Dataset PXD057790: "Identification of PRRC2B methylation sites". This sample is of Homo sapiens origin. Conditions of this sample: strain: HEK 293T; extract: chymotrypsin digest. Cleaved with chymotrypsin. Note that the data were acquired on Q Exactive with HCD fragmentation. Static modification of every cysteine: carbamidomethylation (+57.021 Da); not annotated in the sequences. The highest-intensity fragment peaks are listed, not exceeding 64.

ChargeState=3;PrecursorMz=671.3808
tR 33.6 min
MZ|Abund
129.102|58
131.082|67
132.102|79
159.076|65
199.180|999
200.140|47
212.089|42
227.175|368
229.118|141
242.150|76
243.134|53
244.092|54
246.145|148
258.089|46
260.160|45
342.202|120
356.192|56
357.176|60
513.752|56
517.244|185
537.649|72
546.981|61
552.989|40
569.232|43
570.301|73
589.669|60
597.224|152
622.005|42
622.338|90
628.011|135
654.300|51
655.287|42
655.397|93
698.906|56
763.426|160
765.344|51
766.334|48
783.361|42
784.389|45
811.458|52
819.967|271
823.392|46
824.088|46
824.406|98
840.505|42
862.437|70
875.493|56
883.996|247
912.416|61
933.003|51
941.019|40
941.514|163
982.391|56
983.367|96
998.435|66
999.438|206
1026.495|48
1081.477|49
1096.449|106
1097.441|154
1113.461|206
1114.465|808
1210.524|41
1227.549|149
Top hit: SAAGRVIGKGGKTVNELQNL, 0.90
Mods: none; Molecular formula: C85H150N28O28; Explained intensity: 20%; Bonds covered: 7 of 19; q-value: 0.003; Protein's organism: Homo sapiens; Neutral mass: 2011.121 Da; Stretches of unproven order: S1-A2, A3-K9, G10-N15
Ion assignments:
a2: 131.082
y1: 132.102
b2: 159.076
y2-NH3: 229.118
y2: 246.145
y3-H2O: 356.192
y3-NH3: 357.176
b15 2+: 698.906
b16 2+: 763.426
b17-NH3 2+: 811.458
b17 2+: 819.967
b9: 840.505
b18 2+: 883.996
b19 2+: 941.019